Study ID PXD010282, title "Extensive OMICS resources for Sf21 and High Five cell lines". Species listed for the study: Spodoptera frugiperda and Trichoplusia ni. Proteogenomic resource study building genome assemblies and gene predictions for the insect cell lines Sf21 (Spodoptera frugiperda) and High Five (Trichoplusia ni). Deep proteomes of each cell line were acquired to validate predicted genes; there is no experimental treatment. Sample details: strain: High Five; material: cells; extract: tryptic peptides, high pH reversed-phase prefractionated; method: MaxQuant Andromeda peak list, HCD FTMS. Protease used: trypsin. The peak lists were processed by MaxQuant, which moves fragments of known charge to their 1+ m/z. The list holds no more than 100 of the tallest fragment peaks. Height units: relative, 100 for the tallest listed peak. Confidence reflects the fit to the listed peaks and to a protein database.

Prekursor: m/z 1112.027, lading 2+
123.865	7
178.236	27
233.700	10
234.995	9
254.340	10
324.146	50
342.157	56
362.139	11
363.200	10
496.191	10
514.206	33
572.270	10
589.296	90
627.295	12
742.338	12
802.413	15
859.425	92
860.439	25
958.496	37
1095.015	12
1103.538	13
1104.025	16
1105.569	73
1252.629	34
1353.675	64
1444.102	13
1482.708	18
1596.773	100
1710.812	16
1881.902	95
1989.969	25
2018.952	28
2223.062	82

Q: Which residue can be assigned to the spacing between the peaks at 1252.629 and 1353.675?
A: Here the gap is 101.046, a match for threonine (T) with its residue mass of 101.048.

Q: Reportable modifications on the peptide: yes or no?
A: None to report.

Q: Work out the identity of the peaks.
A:
y(3) +STR: 363.200
y(5) +PE: 589.296
y(7) +NV: 802.413
y(8) +G: 859.425
y(9) +V: 958.496
y(10) +F: 1105.569
y(11) +F: 1252.629
y(12) +T: 1353.675
y(13) +E: 1482.708
y(14) +N: 1596.773
y(17) +GDL: 1881.902
y(18) +H: 2018.952
b(3) +GFH: 342.157
b(5) +GD: 514.206
b(6) +L: 627.295
y(5)-NH3: 572.270
b(3)-H2O: 324.146
b(5)-H2O: 496.191
parent: 2223.062

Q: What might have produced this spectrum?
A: GFHGDLNETFFVGNVPESTR
Estimated confidence: 99%

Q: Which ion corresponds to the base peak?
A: The m/z 1596.773 peak is y(14), meaning the last 14 residues (NETFFVGNVPESTR), charge 1+.